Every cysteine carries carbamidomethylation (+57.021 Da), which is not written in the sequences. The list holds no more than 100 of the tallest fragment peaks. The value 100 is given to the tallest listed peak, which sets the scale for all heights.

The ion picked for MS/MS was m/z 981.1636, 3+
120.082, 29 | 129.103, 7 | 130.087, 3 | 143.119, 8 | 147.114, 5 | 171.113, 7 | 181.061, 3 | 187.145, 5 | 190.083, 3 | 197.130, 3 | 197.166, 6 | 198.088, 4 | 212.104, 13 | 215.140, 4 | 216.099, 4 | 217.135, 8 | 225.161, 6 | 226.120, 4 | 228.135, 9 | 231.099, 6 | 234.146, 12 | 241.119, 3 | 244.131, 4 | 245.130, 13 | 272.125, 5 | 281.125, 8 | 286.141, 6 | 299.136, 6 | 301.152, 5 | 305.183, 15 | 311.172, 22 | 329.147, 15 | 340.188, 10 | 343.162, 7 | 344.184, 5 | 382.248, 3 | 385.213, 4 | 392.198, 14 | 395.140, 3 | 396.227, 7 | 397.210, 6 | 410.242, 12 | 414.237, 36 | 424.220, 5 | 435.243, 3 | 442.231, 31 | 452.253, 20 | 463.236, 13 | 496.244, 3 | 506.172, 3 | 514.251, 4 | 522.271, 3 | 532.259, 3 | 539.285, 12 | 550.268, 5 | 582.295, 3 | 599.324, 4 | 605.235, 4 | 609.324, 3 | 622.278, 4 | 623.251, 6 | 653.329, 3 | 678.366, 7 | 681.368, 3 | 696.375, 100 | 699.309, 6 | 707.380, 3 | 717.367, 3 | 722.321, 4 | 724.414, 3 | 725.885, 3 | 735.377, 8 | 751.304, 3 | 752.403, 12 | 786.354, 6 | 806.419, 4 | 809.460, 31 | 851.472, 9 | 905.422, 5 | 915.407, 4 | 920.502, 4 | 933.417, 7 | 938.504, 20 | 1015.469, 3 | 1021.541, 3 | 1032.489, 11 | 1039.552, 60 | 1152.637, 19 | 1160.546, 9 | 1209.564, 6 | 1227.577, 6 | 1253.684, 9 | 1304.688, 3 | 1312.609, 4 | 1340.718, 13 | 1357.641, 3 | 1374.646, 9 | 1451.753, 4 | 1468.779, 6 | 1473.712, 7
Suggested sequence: GLN[+0.9840]GVPNVVECSFVQSTITELPFFASK, probability 98%
Calculated monoisotopic mass: 2940.4579 Da | Share of listed intensity explained: 78% | Bonds covered: 23 of 26 | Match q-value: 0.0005 | Neutral mass: 2940.469 Da | Order taken from the database: G1-L2, E10-S12
Fragment ions: 147.114 [y1] | 234.146 [y2] | 305.183 [y3] | 452.253 [y4] | 599.324 [y5] | 696.375 [y6] | 809.460 [y7] | 938.504 [y8] | 1039.552 [y9] | 1152.637 [y10] | 1253.684 [y11] | 1340.718 [y12] | 1468.779 [y13] | 171.113 [b2] | 286.141 [b3] | 343.162 [b4] | 442.231 [b5] | 539.285 [b6] | 653.329 [b7] | 752.403 [b8] | 851.472 [b9] | 1227.577 [b12] | 1374.646 [b13] | 1473.712 [b14] | 129.103 [y1-H2O] | 130.087 [y1-NH3] | 582.295 [y5-NH3] | 678.366 [y6-H2O] | 396.227 [y7-H2O++] | 1021.541 [y9-H2O] | 1451.753 [y13-NH3] | 725.885 [y13-H2O++] | 424.220 [b5-H2O] | 735.377 [b8-NH3] | 1209.564 [b12-H2O] | 143.119 [a2] | 414.237 [a5] | 187.145 [int TI-CO] | 197.130 [int VP] | 198.088 [int QS-H2O] | 212.104 [int PN] | 215.140 [int TI] | 216.099 [int QS] | 217.135 [int PF-CO] | 228.135 [int VQ] | 231.099 [int TE] | 245.130 [int PF] | 272.125 [int N[+0.9840]GV] | 311.172 [int VPN] | 340.188 [int ELP] | 344.184 [int ITE] | 385.213 [int LN[+0.9840]GV] | 392.198 [int PFF] | 395.140 [int CSF] | 410.242 [int VPNV] | 463.236 [int PFFA] | 550.268 [int PFFAS] | 120.082 [immonium F]

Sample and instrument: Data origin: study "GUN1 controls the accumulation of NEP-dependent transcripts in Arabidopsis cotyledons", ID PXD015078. The biological source of the sample is Arabidopsis thaliana. Recorded for this sample: strain: Col-0; genotype: wild type; material: seedlings (cotyledons); treatment: none (no lincomycin); time: 6 days after sowing; extract: soluble protein fraction. The protease here was trypsin. Note that the instrument was Q Exactive.